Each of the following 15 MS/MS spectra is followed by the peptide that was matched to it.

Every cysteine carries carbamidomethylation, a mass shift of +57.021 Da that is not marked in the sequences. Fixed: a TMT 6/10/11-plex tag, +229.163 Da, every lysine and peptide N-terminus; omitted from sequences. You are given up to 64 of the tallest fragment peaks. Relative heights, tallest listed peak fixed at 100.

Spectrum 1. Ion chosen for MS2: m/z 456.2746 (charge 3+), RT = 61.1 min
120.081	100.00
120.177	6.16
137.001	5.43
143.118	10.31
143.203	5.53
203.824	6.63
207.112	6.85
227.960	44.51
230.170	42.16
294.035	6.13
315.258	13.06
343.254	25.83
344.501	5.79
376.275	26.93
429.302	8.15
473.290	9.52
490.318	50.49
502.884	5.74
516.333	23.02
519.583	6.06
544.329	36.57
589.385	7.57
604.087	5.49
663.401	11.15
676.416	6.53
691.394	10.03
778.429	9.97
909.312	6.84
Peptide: LNSFSVNK
Confidence: 99%
Modifications: only the fixed ones; Neutral mass: 1365.802 Da
Assignments:
  120.081 immonium F
  490.318 y2
  230.170 whole tag
  544.329 b3
  376.275 y1
  343.254 b1
  516.333 a3
  315.258 a1
  663.401 a4
  691.394 b4
  778.429 b5
  473.290 y2-NH3
  429.302 a2
  589.385 y3
  676.416 y4

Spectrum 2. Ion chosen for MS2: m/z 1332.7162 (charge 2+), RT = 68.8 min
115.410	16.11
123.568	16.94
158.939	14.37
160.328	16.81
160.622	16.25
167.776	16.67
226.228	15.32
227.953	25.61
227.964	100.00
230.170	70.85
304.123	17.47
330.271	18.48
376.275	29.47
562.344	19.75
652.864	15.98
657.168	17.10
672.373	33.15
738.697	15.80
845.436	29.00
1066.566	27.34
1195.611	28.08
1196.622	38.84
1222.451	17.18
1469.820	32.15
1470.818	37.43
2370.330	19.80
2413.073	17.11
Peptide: LEAELGSHEPAIQAVQEAGEK
Confidence: 90%
Modifications: only the fixed ones; Neutral mass: 2663.418 Da
Assignments:
  230.170 whole tag
  1196.622 b9 M+1
  1470.818 y12 M+1
  672.373 b4
  1469.820 y12
  376.275 y1
  1195.611 b9
  1066.566 b8
  562.344 y3

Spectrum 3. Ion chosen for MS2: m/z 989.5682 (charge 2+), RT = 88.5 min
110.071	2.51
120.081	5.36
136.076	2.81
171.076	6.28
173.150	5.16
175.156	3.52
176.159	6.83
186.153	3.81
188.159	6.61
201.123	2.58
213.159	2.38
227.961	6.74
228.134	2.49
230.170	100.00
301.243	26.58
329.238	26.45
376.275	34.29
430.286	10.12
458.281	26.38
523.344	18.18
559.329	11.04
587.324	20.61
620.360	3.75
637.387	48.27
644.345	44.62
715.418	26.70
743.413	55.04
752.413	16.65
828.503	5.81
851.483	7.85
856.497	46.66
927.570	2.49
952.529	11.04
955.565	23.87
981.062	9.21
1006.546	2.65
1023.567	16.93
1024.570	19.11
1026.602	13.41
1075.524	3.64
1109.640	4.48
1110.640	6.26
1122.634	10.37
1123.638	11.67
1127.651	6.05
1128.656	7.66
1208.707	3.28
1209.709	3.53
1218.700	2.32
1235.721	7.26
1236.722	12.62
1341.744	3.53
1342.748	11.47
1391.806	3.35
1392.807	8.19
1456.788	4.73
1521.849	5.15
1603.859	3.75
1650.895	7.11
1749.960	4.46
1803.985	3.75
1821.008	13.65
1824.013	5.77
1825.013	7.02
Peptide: VEEGVLVATVDNFK
Confidence: 99%
Modifications: only the fixed ones; Neutral mass: 1977.122 Da
Assignments:
  230.170 whole tag
  743.413 b5
  637.387 y3
  856.497 b6
  644.345 b4
  376.275 y1
  715.418 a5
  301.243 a1
  329.238 b1
  458.281 b2
  955.565 b7
  587.324 b3
  1024.570 y7 M+1
  523.344 y2
  1023.567 y7
  752.413 y4
  1026.602 b8
  1123.638 y8 M+1
  559.329 a3
  952.529 y6
  1122.634 y8
  430.286 a2
  851.483 y5
  1128.656 b9 M+1
  1235.721 y9
  1127.651 b9
  828.503 a6
  120.081 immonium F
  1109.640 b9-H2O
  620.360 y3-NH3
  1209.709 b10-H2O M+1
  1341.744 b11
  1391.806 y11
  1208.707 b10-H2O
  1006.546 y7-NH3
  201.123 int. TV
  927.570 a7
  213.159 int. VL
  1218.700 y9-NH3

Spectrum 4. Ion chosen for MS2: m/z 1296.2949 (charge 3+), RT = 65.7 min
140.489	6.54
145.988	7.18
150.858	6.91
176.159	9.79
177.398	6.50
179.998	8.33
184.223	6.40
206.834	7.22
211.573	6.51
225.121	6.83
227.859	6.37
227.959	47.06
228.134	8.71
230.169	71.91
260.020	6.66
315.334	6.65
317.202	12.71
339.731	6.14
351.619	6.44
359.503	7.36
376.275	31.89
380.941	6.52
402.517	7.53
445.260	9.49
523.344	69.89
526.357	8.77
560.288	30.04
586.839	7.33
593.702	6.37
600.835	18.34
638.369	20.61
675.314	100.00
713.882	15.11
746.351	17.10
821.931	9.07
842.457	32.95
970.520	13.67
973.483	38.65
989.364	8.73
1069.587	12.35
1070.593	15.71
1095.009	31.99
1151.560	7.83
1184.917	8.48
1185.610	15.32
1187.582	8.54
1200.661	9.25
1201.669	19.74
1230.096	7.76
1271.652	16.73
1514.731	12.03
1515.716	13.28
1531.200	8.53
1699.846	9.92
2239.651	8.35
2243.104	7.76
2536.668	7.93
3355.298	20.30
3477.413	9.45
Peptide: SQDDAPKPEAGSTSDEDLANESDVQGFDFK
Confidence: 99%
Modifications: only the fixed ones; Neutral mass: 3885.863 Da
Assignments:
  675.314 b4
  230.169 whole tag
  523.344 y2
  842.457 y5
  1095.009 b17^2
  376.275 y1
  560.288 b3
  638.369 y3
  600.835 b7^2
  746.351 b5
  1271.652 y9
  1070.593 y7 M+1
  713.882 b9^2
  970.520 y6
  317.202 b1
  1069.587 y7
  1514.731 y11
  445.260 b2
  1200.661 b7
  526.357 int. APK
  228.134 int. VQ
  1151.560 b18^2

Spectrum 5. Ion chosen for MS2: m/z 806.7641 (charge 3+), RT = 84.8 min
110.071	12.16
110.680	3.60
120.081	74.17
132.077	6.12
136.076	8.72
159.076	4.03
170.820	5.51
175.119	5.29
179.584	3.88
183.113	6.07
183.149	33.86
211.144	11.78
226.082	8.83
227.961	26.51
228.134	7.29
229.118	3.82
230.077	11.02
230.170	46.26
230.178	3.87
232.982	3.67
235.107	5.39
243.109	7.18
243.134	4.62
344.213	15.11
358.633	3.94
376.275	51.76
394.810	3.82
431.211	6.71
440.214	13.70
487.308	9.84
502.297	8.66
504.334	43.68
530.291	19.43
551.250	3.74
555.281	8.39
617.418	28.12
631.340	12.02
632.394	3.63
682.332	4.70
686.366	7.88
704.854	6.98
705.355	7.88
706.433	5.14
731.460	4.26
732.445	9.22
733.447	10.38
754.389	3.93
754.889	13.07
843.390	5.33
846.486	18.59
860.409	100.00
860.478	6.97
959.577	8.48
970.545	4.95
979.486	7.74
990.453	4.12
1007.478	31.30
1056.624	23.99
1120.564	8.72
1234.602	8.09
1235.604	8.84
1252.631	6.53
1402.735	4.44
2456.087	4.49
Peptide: NWTNDFLNQPLNDLQK
Confidence: 99%
Modifications: only the fixed ones; Neutral mass: 2417.270 Da
Assignments:
  860.409 b5
  120.081 immonium F
  376.275 y1
  230.170 whole tag
  504.334 y2
  183.149 int. PL-CO
  1007.478 b6
  617.418 y3
  1056.624 y7
  530.291 b2
  846.486 y5
  344.213 b1
  440.214 int. PLND
  631.340 b3
  211.144 int. PL
  230.077 int. ND
  487.308 y2-NH3
  732.445 y4
  1235.604 b8 M+1
  1120.564 b7
  502.297 a2
  959.577 y6
  1234.602 b8
  979.486 a6
  228.134 int. LN
  243.109 int. NQ
  843.390 b5-NH3
  990.453 b6-NH3
  229.118 int. DL

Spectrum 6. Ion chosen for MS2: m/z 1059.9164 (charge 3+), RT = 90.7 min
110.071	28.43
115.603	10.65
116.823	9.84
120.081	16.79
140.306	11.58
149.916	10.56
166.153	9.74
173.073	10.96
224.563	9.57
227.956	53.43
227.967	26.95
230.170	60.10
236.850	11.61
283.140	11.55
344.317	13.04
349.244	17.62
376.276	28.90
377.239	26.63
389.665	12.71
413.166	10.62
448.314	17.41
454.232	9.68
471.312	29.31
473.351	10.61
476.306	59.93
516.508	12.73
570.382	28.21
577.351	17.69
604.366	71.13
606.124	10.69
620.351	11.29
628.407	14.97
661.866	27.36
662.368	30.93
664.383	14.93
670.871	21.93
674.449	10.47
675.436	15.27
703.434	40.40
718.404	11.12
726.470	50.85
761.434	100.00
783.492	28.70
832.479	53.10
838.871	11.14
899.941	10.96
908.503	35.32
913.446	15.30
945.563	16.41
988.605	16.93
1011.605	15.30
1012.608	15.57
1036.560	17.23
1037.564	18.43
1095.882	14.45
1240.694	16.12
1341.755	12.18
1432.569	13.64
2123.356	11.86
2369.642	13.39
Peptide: AAVVGVGIDNNTLAGFAQTLQFPSGGSK
Confidence: 90%
Modifications: only the fixed ones; Neutral mass: 3176.727 Da
Assignments:
  761.434 y6
  230.170 whole tag
  726.470 b6
  908.503 y7
  471.312 b3
  376.276 y1
  783.492 b7
  570.382 b4
  1037.564 y8 M+1
  577.351 y4
  1036.560 y8
  120.081 immonium F
  1012.608 b9 M+1
  1011.605 b9
  664.383 y5

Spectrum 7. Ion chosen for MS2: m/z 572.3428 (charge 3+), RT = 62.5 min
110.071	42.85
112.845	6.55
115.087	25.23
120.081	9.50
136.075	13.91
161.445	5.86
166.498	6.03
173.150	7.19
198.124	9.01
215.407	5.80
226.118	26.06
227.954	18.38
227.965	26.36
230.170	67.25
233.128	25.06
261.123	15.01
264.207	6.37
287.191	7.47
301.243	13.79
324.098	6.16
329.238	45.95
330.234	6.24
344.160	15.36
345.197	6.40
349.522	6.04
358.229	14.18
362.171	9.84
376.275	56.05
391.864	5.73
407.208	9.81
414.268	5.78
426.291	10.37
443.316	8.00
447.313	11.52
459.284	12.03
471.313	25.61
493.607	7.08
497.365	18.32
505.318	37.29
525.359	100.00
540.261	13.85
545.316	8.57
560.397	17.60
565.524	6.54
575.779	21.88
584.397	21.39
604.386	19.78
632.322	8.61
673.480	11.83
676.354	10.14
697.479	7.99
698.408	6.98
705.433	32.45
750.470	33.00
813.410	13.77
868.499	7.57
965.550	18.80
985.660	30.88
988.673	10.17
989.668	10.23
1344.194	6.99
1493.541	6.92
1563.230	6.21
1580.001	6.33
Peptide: VPVPQPYTVEK
Confidence: 99%
Modifications: only the fixed ones; Neutral mass: 1714.007 Da
Assignments:
  525.359 b3
  230.170 whole tag
  376.275 y1
  329.238 b1
  505.318 y2
  750.470 b5
  705.433 y4
  604.386 y3
  965.550 y6
  497.365 a3
  344.160 int. PYT-H2O
  136.075 immonium Y
  301.243 a1
  426.291 b2
  362.171 int. PYT
  868.499 y5

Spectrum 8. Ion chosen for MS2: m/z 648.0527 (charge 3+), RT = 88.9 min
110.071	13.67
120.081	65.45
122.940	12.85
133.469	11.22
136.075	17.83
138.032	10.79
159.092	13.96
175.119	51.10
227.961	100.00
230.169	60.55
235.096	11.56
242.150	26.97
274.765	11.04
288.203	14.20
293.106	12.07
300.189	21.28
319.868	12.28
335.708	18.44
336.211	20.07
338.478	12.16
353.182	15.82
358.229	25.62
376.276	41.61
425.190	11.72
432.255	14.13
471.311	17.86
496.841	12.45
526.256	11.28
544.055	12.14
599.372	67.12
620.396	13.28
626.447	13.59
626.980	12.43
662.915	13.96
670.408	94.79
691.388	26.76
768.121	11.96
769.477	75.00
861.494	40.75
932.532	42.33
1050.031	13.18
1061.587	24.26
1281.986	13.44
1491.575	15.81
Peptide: QIQAVIQAGIFQQLR
Confidence: 99%
Modifications: only the fixed ones; Neutral mass: 1941.136 Da
Assignments:
  670.408 b4
  769.477 b5
  599.372 b3
  120.081 immonium F
  230.169 whole tag
  175.119 y1
  932.532 y8
  861.494 y7
  242.150 int. IQ
  691.388 y5
  358.229 b1
  471.311 b2
  288.203 y2

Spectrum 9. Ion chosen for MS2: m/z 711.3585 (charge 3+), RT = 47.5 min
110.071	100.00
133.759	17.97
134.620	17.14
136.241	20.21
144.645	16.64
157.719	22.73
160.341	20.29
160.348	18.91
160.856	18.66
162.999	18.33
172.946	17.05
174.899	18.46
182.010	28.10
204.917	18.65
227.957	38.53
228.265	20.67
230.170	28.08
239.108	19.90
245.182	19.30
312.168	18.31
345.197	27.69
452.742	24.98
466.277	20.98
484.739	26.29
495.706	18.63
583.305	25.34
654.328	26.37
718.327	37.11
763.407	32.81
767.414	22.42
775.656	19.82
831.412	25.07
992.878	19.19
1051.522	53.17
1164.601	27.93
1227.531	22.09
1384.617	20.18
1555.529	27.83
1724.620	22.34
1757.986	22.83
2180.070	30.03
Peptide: DPEM[+15.9949]IHINSSPEAPPPR
Confidence: 90%
Modifications: oxidation on M4; Neutral mass: 2131.054 Da
Assignments:
  110.071 immonium H
  1051.522 y10
  718.327 b4
  763.407 y7
  230.170 whole tag
  1164.601 y11
  345.197 b1
  654.328 b4-CH4SO
  484.739 b6^2
  831.412 b5
  767.414 b5-CH4SO
  466.277 y4

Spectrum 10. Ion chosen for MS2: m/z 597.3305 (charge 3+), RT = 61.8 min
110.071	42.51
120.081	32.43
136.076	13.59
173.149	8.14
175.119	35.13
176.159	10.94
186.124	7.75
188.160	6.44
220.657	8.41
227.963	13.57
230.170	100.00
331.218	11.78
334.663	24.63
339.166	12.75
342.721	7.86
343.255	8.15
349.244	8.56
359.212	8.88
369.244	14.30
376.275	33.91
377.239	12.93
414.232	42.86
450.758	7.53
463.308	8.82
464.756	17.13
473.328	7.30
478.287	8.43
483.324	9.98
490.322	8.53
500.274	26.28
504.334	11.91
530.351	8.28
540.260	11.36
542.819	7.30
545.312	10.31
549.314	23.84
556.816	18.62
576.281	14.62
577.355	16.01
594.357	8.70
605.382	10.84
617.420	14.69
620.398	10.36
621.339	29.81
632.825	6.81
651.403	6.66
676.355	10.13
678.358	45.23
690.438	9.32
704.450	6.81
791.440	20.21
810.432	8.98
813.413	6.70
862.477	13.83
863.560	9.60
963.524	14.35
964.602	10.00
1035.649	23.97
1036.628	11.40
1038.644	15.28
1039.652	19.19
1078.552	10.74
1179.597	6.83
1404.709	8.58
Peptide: RPQTDTALENFIR
Confidence: 99%
Modifications: only the fixed ones; Neutral mass: 1788.970 Da
Assignments:
  230.170 whole tag
  678.358 y5
  414.232 b5^2
  175.119 y1
  120.081 immonium F
  621.339 b9^2
  500.274 b7^2
  549.314 y4
  791.440 y6
  556.816 b8^2
  464.756 b6^2
  963.524 y8
  862.477 y7
  1078.552 y9
  483.324 b2
  810.432 b5-NH3
  594.357 b3-NH3
  1404.709 y12
  1179.597 y10

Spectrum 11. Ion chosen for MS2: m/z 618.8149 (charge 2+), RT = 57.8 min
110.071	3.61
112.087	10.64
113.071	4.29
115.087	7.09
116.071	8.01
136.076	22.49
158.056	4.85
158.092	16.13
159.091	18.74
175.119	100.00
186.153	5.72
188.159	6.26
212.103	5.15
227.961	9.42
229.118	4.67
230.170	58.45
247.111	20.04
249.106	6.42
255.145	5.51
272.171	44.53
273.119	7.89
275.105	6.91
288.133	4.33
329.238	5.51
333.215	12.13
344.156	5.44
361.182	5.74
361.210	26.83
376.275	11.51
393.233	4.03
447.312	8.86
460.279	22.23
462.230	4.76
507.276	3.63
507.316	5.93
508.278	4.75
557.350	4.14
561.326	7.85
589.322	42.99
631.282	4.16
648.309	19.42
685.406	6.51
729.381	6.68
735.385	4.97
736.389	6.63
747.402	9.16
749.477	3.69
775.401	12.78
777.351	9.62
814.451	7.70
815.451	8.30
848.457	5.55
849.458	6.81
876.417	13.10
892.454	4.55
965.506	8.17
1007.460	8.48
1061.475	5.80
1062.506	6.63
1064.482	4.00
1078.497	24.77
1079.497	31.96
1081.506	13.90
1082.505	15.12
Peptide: MVEWTADR
Confidence: 99%
Modifications: only the fixed ones; Neutral mass: 1235.615 Da
Assignments:
  175.119 y1
  230.170 whole tag
  589.322 b3
  361.210 b1
  460.279 b2
  648.309 y5
  159.091 immonium W
  158.092 y1-NH3
  876.417 y7
  775.401 b4
  333.215 a1
  112.087 immonium R-NH3
  777.351 y6
  747.402 a4
  273.119 y2-NH3
  561.326 a3
  1062.506 b7
  361.182 y3
  344.156 y3-NH3
  462.230 y4
  229.118 int. VE
  288.133 int. WT
  631.282 y5-NH3

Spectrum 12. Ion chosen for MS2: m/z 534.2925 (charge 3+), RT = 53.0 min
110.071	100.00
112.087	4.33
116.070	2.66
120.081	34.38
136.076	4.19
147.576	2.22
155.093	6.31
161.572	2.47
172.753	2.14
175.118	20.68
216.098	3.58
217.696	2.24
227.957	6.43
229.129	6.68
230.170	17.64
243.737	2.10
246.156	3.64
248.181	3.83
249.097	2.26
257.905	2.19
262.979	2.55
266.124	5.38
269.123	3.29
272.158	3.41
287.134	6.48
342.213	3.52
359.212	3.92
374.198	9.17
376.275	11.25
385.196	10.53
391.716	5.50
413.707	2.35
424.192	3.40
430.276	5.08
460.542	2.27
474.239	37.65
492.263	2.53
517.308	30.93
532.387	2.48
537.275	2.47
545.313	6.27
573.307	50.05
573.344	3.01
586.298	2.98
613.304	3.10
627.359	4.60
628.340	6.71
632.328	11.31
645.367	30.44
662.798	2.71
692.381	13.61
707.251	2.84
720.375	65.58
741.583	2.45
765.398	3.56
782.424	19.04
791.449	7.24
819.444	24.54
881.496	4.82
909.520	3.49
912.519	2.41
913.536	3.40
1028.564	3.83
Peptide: EDVFVHQSAIAR
Confidence: 99%
Modifications: only the fixed ones; Neutral mass: 1599.856 Da
Assignments:
  110.071 immonium H
  720.375 b4
  573.307 b3
  474.239 b2
  120.081 immonium F
  517.308 y5
  645.367 y6
  819.444 b5
  175.118 y1
  782.424 y7
  230.170 whole tag
  692.381 a4
  791.449 a5
  628.340 y6-NH3
  229.129 y2-NH3
  287.134 int. QSA
  545.313 a3
  391.716 y7^2
  266.124 int. HQ
  430.276 y4
  881.496 y8
  627.359 y6-H2O
  112.087 immonium R-NH3
  359.212 b1
  1028.564 y9
  246.156 y2
  216.098 int. QS
  765.398 y7-NH3
  342.213 y3-NH3
  272.158 int. SAI
  424.192 int. HQSA
  269.123 int. QSA-H2O
  613.304 b9-NH3^2
  586.298 b8^2

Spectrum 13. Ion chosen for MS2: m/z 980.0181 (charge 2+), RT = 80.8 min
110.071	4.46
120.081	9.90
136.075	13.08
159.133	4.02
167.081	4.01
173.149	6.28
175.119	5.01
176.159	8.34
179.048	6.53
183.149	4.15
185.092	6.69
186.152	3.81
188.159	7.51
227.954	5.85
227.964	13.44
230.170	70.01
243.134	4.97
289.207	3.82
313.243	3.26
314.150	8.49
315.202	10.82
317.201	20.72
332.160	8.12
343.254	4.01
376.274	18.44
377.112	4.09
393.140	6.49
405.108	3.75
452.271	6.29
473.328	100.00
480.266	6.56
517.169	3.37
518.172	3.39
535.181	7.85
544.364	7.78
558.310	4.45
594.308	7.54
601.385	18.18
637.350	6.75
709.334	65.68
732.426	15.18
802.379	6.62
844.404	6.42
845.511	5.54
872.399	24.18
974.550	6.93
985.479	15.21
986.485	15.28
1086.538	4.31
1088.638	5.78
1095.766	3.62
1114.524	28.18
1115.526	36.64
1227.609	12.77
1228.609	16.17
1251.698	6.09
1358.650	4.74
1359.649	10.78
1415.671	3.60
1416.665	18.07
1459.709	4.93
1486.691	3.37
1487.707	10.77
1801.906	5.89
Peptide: SYNDYLELMGAPK
Confidence: 99%
Modifications: only the fixed ones; Neutral mass: 1958.022 Da
Assignments:
  473.328 y2
  230.170 whole tag
  709.334 b4
  1115.526 b7 M+1
  1114.524 b7
  872.399 b5
  317.201 b1
  376.274 y1
  601.385 y4
  1228.609 b8 M+1
  986.485 b6 M+1
  985.479 b6
  732.426 y5
  136.075 immonium Y
  1227.609 b8
  544.364 y3
  594.308 b3
  974.550 y7
  480.266 b2
  393.140 int. YND
  844.404 a5
  452.271 a2
  845.511 y6
  243.134 int. LE
  1358.650 b9
  289.207 a1
  1415.671 b10

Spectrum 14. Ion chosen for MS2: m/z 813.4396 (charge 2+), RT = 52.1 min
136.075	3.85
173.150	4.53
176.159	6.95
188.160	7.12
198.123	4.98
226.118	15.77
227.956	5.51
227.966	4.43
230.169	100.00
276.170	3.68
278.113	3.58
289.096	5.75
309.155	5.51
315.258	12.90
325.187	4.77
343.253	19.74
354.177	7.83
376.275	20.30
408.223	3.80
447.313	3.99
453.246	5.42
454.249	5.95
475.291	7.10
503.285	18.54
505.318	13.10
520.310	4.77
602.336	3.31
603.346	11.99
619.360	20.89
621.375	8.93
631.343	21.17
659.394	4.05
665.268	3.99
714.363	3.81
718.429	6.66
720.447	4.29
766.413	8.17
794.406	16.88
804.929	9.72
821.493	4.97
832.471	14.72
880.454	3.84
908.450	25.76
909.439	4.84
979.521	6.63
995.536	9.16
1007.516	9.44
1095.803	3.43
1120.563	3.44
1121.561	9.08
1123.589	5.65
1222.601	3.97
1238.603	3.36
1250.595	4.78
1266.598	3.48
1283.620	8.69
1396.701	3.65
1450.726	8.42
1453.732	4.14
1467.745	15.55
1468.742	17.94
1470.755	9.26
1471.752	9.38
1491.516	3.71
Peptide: LCQYNVNEK
Confidence: 99%
Modifications: only the fixed ones; Neutral mass: 1624.865 Da
Assignments:
  230.169 whole tag
  908.450 b5
  631.343 b3
  619.360 y3
  376.275 y1
  343.253 b1
  503.285 b2
  794.406 b4
  832.471 y5
  505.318 y2
  315.258 a1
  603.346 a3
  804.929 precursor-NH3^2
  1007.516 b6
  995.536 y6
  1121.561 b7
  1283.620 y8
  766.413 a4
  475.291 a2
  718.429 y4
  979.521 a6
  289.096 int. CQ
  1123.589 y7
  1250.595 b8
  1222.601 a8
  136.075 immonium Y
  880.454 a5
  408.223 y5-NH3^2
  278.113 int. YN
  1266.598 y8-NH3
  602.336 y3-NH3

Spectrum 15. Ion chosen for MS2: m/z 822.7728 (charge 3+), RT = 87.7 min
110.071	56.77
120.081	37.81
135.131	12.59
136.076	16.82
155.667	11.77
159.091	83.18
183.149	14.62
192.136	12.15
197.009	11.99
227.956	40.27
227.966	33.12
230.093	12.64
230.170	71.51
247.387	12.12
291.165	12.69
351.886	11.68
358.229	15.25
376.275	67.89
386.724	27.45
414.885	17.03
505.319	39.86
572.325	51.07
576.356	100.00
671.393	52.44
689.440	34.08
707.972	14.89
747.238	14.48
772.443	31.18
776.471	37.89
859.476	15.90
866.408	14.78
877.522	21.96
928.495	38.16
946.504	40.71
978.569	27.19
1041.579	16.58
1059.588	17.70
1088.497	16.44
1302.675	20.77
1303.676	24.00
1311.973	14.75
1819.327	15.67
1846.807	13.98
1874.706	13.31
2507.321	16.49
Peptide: QVDVTSSLENWTTSIAEK
Confidence: 99%
Modifications: only the fixed ones; Neutral mass: 2465.297 Da
Assignments:
  576.356 y3
  159.091 immonium W
  230.170 whole tag
  376.275 y1
  671.393 b4
  572.325 b3
  946.504 b7
  505.319 y2
  928.495 b7-H2O
  776.471 y5
  689.440 y4
  772.443 b5
  978.569 y7
  1303.676 b10 M+1
  877.522 y6
  1302.675 b10
  1059.588 b8
  1041.579 b8-H2O
  859.476 b6
  358.229 b1

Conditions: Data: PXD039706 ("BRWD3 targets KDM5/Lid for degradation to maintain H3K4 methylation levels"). The biological material was derived from Drosophila melanogaster. Experimental condition: material: embryos; time: 18-24 h after egg laying; extract: anti-HA immunoprecipitation; mixed conditions: BRWD3-HA IP and Oregon-R control IP, 3 replicates each. The protease used was trypsin. Instrument = Orbitrap Fusion; fragmentation = HCD.